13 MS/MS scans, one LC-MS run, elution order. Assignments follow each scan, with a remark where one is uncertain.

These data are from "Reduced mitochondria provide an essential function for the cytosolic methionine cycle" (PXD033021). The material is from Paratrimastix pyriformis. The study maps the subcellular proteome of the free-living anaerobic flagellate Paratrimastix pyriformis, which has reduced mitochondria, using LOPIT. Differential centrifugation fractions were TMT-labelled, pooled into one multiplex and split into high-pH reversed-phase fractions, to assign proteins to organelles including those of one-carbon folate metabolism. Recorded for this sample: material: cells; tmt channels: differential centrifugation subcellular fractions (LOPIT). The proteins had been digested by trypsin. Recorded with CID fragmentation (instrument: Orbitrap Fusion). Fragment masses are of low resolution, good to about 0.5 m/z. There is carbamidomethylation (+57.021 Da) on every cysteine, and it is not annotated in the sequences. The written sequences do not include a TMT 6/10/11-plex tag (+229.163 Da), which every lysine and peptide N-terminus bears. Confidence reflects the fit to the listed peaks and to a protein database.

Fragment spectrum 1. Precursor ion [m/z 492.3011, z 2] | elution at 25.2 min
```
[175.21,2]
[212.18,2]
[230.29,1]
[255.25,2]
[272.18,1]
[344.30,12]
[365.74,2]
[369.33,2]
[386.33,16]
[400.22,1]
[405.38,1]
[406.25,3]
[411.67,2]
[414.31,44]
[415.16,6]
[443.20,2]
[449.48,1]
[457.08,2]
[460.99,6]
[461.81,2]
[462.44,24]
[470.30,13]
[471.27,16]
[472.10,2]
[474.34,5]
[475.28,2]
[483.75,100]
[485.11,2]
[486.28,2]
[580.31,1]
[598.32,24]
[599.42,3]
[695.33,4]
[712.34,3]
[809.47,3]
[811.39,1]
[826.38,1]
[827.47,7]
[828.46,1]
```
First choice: RPTGAPR
Conf.: more likely than not, 65%
Measured neutral mass: 982.588 Da
Peak labels: y2-17 = 255.25 | b1 = 386.33 | precursor-18(2+) = 483.75 | y6 = 598.32 | y6 M+1 = 599.42 | b5-17 = 695.33 | b5 = 712.34 | b6 = 809.47

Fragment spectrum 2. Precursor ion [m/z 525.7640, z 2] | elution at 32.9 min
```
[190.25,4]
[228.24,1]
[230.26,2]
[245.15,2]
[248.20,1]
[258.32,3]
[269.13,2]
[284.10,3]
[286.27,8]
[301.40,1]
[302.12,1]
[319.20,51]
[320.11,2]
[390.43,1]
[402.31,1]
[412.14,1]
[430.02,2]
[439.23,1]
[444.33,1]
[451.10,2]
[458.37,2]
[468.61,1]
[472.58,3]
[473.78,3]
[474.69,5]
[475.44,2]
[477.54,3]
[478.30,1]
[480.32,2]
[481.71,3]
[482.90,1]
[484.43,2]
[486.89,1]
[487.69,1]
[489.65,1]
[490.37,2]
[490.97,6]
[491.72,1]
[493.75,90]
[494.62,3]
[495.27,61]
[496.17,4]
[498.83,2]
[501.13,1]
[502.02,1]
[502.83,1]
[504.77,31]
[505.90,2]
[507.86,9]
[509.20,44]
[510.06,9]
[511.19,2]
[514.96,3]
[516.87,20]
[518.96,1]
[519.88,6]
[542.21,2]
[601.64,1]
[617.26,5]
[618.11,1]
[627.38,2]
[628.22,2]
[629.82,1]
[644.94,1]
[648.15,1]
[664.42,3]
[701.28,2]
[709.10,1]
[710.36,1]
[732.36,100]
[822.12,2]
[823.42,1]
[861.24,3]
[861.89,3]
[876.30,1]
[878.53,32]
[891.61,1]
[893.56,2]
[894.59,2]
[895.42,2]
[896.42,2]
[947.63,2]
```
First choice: none found
Measured neutral mass: 1049.513 Da

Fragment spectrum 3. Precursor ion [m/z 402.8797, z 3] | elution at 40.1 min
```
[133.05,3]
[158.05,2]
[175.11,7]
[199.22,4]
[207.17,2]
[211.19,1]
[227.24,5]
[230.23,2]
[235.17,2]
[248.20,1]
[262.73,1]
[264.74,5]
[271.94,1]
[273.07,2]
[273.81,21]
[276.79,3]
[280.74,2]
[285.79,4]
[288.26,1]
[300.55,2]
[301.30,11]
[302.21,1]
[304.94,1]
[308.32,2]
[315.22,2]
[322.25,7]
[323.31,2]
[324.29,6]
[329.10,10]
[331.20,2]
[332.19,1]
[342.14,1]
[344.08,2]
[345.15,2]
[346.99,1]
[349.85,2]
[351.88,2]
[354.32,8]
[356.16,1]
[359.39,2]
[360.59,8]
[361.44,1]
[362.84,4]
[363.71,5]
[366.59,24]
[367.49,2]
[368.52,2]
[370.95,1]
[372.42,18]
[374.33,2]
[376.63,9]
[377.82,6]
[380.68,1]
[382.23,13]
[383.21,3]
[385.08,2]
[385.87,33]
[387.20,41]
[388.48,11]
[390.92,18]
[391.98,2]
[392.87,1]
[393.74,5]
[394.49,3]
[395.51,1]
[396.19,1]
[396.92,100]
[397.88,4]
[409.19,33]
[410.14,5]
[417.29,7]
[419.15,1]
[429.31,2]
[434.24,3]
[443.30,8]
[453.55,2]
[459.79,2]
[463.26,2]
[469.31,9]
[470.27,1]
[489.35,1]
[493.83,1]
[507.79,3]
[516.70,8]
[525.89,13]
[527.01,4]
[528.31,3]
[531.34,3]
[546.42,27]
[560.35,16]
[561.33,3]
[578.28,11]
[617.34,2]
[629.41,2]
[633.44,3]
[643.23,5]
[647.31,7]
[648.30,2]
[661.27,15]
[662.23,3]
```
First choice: AVCTHSFR
Conf.: highly likely, 85%
Elemental formula: C49[13C]4H84N15[15N]O14S | Intensity explained: 47% | From protein: U3 small nucleolar RNA-associated protein 13 (PAPYR_5919, A0ABQ8UGI1) | Measured neutral mass: 1205.617 Da
Peak labels: y1 = 175.11 | y4(2+) = 273.81 | b1 = 301.30 | a2 = 372.42 | b2-18 = 382.23 | b2-18 M+1 = 383.21 | b5-18(2+) = 390.92 | precursor-18(3+) = 396.92 | y3 = 409.19 | y3 M+1 = 410.14 | b7(2+) = 516.70 | y4 = 546.42 | b3 = 560.35 | b3 M+1 = 561.33 | y5 = 647.31 | y5 M+1 = 648.30 | b4 = 661.27 | b4 M+1 = 662.23

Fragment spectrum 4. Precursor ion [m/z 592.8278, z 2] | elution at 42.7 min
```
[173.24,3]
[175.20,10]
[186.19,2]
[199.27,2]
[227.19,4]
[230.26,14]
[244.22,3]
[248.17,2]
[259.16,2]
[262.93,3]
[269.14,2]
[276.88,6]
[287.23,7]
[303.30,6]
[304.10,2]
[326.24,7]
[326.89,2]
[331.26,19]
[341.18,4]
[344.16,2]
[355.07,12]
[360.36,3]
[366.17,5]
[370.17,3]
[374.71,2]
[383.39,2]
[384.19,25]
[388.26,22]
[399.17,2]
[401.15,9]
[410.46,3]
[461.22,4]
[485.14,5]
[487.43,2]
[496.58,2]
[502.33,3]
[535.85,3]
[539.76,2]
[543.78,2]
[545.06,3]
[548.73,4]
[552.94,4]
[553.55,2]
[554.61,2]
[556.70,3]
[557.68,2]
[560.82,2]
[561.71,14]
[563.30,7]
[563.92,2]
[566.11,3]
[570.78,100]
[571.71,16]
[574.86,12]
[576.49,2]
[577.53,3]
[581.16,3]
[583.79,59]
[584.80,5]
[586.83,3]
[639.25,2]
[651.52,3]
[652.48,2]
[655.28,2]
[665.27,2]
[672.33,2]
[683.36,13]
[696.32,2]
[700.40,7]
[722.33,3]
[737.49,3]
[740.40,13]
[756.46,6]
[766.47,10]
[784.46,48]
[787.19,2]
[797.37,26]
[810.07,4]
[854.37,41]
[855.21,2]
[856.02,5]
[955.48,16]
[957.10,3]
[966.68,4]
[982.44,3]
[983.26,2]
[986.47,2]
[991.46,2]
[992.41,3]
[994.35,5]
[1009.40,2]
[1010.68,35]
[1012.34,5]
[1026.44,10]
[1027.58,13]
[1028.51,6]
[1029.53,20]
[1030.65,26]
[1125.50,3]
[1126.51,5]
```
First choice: no peptide assigned
Measured neutral mass: 1183.641 Da

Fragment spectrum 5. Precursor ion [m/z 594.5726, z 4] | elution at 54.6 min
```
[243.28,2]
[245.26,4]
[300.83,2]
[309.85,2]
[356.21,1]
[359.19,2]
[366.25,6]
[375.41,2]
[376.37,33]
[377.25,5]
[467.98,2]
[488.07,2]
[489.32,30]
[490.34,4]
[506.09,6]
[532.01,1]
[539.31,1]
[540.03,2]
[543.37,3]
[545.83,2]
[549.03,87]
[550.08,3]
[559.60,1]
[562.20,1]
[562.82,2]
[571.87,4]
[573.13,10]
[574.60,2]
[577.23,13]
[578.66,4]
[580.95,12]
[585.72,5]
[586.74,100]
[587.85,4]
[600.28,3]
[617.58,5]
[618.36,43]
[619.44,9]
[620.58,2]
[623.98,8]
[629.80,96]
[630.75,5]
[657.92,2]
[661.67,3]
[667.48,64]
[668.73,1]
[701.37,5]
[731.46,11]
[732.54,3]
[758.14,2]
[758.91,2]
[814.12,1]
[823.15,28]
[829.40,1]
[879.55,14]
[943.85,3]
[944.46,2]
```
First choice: RLHHECGPGQNEIELK
Conf.: highly likely, 95%
Elemental formula: C96[13C]8H169N29[15N]2O30S | Intensity explained: 81% | From protein: Glutamine synthetase (PAPYR_6825, A0ABQ8UJ02) | Measured neutral mass: 2374.261 Da
Peak labels: y2(2+) = 245.26 | y4(2+) = 366.25 | y1 = 376.37 | y1 M+1 = 377.25 | y2 = 489.32 | y2 M+1 = 490.34 | b12(3+) = 549.03 | b13(3+) = 586.74 | y3 = 618.36 | y3 M+1 = 619.44 | b14(3+) = 629.80 | b15(3+) = 667.48 | b10(2+) = 701.37 | y4 = 731.46 | y4 M+1 = 732.54 | b12(2+) = 823.15 | b13(2+) = 879.55 | b14(2+) = 943.85

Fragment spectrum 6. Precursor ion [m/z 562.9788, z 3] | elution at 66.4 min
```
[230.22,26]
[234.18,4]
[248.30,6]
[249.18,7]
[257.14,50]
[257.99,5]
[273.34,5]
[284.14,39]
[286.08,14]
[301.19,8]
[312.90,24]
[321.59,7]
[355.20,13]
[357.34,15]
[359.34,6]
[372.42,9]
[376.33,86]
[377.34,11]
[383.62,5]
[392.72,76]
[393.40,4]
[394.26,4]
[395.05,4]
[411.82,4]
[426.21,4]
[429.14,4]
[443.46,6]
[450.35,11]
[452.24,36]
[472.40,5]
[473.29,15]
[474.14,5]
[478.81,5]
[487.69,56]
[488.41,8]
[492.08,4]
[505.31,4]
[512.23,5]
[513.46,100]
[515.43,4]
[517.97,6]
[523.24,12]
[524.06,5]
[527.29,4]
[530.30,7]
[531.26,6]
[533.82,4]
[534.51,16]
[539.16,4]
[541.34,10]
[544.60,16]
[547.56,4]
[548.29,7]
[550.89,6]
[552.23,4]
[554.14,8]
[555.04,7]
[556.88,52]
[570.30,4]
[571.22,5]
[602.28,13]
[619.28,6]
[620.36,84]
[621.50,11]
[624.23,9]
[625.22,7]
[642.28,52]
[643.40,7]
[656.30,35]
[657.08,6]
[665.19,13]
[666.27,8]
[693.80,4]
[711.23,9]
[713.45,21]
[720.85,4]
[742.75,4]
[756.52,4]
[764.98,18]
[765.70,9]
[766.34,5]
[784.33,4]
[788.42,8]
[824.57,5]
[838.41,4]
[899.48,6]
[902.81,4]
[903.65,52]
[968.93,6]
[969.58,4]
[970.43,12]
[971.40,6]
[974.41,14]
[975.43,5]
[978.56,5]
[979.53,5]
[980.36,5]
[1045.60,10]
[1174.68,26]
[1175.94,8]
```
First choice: unassigned
Measured neutral mass: 1685.915 Da

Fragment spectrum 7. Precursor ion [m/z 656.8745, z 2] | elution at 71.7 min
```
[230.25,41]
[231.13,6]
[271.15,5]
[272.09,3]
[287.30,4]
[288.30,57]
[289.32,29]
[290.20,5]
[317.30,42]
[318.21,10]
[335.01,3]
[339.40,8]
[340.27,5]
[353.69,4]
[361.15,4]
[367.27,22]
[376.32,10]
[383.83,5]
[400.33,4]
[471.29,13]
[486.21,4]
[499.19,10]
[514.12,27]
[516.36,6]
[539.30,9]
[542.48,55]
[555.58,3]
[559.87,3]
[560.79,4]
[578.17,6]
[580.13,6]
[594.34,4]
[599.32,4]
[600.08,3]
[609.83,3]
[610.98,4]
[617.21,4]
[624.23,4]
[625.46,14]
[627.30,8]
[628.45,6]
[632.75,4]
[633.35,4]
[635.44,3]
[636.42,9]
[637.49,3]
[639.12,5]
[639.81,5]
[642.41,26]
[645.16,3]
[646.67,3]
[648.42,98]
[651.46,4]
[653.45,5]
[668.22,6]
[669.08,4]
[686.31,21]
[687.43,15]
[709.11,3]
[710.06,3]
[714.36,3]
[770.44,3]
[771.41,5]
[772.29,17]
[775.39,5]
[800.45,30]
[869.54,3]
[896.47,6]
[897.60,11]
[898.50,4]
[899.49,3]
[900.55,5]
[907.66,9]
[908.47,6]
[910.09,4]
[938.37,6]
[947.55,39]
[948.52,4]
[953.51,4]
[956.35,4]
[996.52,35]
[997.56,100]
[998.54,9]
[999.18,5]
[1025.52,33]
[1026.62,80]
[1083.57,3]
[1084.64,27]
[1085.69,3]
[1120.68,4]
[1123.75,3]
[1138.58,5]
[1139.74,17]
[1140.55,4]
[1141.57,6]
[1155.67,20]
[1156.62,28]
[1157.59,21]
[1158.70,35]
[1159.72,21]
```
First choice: SPQGSPIELR
Conf.: highly likely, 95%
Elemental formula: C54[13C]4H98N15[15N]O18 | Intensity explained: 22% | From protein: Protein kinase domain-containing protein (PAPYR_9454, A0ABQ8U8A8) | Measured neutral mass: 1311.734 Da
Peak labels: y2 = 288.30 | b1 = 317.30 | y3-17 = 400.33 | y9(2+) = 499.19 | b3 = 542.48 | b4 = 599.32 | y5 = 627.30 | b5 = 686.31 | y6 = 714.36 | y7 = 771.41 | b7 = 896.47 | y9 = 996.52 | b8 = 1025.52 | b9-18 = 1120.68 | b9 = 1138.58

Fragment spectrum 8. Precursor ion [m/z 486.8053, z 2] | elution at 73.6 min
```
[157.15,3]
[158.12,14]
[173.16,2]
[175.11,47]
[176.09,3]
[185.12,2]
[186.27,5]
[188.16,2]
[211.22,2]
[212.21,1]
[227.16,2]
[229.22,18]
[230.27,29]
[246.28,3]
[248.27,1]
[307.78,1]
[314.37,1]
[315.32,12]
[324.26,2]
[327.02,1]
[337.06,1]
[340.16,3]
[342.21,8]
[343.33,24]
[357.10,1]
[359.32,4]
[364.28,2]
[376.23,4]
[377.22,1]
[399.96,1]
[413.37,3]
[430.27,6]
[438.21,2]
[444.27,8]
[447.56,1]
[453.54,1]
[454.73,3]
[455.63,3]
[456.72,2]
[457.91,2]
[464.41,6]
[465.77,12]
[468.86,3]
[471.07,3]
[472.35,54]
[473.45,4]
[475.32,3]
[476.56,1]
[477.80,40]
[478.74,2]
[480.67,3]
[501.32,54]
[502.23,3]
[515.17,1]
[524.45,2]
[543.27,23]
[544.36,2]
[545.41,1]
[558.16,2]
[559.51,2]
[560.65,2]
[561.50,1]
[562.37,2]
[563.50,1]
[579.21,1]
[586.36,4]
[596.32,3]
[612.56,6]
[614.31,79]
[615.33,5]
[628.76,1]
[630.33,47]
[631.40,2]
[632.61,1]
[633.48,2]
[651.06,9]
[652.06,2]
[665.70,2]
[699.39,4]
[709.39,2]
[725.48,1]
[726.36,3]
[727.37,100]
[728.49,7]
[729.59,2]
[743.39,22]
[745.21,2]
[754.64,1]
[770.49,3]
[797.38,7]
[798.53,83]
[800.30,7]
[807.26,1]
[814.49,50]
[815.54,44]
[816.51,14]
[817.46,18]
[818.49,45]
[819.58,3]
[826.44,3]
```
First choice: LEAALAR
Conf.: about even, 45%
Other possibilities: IEAALAR, about even, 45%
The sequence fits with Ile and with Leu.
Measured neutral mass: 971.596 Da
Peak labels (top candidate): y1-18 = 157.15 | y1-17 = 158.12 | y1 = 175.11 | y2-17 = 229.22 | y2 = 246.28 | a1 = 315.32 | y3-17 = 342.21 | b1 = 343.33 | y3 = 359.32 | y4 = 430.27 | a2 = 444.27 | b2 = 472.35 | b2 M+1 = 473.45 | precursor-18(2+) = 477.80 | y5 = 501.32 | y5 M+1 = 502.23 | b3 = 543.27 | b3 M+1 = 544.36 | b4-18 = 596.32 | b4 = 614.31 | b4 M+1 = 615.33 | y6 = 630.33 | y6 M+1 = 631.40 | b5 = 727.37 | b5 M+1 = 728.49 | b6 = 798.53

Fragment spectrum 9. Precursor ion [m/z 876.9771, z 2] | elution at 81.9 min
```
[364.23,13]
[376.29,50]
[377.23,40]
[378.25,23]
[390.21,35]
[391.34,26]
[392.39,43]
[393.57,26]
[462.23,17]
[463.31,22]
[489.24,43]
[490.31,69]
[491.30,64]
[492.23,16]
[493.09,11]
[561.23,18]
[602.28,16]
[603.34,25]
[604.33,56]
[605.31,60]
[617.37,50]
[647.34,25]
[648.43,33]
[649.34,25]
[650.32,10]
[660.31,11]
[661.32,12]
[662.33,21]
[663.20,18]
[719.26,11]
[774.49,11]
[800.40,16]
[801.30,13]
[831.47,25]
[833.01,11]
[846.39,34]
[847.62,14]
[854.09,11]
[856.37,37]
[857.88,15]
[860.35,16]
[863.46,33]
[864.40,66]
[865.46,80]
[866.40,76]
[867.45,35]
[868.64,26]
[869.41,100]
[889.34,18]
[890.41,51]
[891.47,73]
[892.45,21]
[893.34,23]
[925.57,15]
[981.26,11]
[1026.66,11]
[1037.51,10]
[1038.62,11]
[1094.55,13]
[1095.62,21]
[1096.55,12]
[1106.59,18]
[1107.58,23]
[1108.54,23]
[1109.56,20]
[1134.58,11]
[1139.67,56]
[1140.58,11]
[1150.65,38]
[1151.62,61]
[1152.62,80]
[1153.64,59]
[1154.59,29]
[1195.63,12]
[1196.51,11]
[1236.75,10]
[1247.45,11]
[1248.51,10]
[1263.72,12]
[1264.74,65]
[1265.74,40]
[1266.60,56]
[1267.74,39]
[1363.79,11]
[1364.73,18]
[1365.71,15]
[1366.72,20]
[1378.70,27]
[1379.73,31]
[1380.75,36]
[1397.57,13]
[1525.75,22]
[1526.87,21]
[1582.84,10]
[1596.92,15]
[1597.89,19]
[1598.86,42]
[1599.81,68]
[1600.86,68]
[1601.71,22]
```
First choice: no confident match
Measured neutral mass: 1751.940 Da

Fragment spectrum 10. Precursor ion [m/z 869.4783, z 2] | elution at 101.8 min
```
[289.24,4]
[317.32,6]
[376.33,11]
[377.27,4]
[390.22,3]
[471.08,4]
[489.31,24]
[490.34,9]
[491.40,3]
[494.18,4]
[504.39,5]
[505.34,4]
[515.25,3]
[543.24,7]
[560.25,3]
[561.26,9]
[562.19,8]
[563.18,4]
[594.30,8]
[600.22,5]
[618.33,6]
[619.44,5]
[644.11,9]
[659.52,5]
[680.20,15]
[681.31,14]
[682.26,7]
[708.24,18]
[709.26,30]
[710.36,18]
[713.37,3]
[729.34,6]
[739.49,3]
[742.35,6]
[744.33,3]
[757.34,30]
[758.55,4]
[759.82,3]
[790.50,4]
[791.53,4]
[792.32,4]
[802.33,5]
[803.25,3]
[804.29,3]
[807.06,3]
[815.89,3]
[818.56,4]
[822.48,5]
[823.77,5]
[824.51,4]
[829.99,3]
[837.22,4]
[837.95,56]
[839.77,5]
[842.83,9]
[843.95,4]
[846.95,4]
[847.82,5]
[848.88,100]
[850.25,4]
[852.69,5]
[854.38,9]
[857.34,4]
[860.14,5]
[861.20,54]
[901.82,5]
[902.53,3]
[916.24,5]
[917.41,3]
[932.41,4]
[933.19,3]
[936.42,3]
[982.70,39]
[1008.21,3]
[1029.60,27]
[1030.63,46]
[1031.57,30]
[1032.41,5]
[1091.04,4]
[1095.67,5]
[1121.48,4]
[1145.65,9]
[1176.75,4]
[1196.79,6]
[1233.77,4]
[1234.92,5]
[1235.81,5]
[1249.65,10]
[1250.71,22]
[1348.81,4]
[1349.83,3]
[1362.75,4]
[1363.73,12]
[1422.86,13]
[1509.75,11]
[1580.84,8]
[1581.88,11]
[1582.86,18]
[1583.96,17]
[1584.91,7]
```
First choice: unknown
Measured neutral mass: 1736.942 Da

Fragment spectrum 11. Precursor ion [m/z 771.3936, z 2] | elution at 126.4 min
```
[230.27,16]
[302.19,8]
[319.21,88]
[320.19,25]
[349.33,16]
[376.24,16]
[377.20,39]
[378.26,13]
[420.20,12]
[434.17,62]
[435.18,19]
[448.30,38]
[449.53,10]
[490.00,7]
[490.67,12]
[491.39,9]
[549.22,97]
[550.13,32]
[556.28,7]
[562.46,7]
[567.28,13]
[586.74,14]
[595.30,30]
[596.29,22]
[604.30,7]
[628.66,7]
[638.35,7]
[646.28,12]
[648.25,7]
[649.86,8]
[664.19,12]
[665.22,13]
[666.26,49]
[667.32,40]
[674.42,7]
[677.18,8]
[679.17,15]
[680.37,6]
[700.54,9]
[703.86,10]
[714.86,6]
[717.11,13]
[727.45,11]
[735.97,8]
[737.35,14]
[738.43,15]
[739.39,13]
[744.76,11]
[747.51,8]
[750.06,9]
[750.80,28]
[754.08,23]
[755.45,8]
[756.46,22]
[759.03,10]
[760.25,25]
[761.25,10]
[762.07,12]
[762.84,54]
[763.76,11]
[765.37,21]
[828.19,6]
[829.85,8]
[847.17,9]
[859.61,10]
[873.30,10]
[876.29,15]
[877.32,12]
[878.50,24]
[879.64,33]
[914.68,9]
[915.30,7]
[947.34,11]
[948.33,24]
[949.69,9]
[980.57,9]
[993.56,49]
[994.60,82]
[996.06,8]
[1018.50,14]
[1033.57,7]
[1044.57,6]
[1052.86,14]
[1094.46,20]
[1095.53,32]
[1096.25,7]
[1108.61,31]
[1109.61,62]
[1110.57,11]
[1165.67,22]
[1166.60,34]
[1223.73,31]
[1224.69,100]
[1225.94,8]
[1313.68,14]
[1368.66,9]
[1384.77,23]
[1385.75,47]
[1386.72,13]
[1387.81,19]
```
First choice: unassigned
Measured neutral mass: 1540.773 Da

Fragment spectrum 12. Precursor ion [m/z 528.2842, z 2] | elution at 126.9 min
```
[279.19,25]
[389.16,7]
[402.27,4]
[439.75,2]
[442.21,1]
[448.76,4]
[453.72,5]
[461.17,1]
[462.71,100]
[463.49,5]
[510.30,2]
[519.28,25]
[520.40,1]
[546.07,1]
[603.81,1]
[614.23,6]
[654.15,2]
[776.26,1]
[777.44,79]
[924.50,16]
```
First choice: ATPDYFL
Conf.: highly likely, 85%
Elemental formula: C48[13C]4H75N8[15N]O14 | Intensity explained: 53% | From protein: Serine/threonine-protein phosphatase (PAPYR_9481, A0ABQ8UBW1) | Measured neutral mass: 1054.554 Da
Peak labels: y2 = 279.19 | b2 = 402.27 | y3 = 442.21 | precursor-18(2+) = 519.28 | b4 = 614.23 | b5 = 777.44 | b6 = 924.50

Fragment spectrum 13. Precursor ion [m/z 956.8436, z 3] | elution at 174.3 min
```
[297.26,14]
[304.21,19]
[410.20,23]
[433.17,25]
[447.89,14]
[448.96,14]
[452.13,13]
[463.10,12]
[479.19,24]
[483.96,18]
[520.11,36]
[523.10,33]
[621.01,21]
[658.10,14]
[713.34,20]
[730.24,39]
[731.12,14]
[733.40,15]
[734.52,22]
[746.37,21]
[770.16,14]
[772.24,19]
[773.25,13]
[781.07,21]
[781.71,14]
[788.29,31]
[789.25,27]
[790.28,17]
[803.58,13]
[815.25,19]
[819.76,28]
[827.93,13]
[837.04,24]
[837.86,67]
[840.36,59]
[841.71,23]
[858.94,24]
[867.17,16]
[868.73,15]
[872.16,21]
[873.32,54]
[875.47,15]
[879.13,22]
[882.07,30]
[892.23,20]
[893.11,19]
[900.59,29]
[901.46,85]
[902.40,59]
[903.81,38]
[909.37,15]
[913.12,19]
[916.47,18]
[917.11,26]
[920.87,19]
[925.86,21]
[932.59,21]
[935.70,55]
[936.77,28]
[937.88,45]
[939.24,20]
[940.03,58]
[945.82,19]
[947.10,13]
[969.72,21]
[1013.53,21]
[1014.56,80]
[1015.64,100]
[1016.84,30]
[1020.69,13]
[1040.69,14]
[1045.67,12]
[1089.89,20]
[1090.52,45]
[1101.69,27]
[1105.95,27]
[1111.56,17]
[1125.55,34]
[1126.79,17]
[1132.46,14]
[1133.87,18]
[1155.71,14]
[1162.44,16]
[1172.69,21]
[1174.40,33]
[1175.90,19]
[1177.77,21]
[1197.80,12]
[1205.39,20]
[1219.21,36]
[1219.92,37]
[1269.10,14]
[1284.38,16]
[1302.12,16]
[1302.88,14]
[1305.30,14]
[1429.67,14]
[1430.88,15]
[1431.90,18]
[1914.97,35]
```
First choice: LWQMLLSAQENEAGIPQALIEER
Conf.: highly likely, 95%
Elemental formula: C124[13C]4H207N32[15N]O39S | Intensity explained: 20% | From protein: Serine/arginine repetitive matrix protein 1 (PAPYR_3492, A0ABQ8UNQ5) | Measured neutral mass: 2867.509 Da
Peak labels: y2 = 304.21 | y3 = 433.17 | y6-17 = 713.34 | y6 = 730.24 | y6 M+1 = 731.12 | b4 = 788.29 | b12-18(2+) = 827.93 | b12(2+) = 837.04 | b5 = 901.46 | b5 M+1 = 902.40 | b6 = 1014.56 | b7 = 1101.69 | y10 = 1125.55 | b8 = 1172.69 | b10 = 1429.67